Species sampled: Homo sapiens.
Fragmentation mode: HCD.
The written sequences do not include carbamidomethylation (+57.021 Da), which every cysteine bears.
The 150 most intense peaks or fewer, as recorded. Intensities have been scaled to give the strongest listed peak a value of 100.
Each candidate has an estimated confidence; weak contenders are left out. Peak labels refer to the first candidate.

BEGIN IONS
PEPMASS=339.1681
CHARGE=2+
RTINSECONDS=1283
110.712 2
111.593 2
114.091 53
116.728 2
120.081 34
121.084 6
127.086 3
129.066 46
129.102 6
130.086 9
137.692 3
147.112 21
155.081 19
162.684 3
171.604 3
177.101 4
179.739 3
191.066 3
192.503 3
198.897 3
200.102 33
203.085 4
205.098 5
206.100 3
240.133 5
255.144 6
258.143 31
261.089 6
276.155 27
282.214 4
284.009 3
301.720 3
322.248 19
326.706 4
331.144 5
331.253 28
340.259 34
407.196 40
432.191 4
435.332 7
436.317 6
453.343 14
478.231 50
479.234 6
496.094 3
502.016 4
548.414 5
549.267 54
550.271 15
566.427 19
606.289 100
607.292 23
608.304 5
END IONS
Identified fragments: {"147.112": "y1 +K", "276.155": "y2 +E", "407.196": "y3 +M", "478.231": "y4 +A", "549.267": "y5 +A", "606.289": "y6 +G", "129.066": "b2 +AG", "200.102": "b3 +A", "129.102": "y1-H2O", "130.086": "y1-NH3", "258.143": "y2-H2O", "203.085": "int. AM", "261.089": "int. ME", "331.144": "int. GAAM", "479.234": "y4 M+1", "550.271": "y5 M+1", "607.292": "y6 M+1"}
Proposed sequence: AGAAMEK
Chance of being right: 99%
Formula: C27H48N8O10S
Mass error: +0.3 ppm
Explained intensity: 59%
Measured neutral mass: 676.322 Da
Order taken from the database: none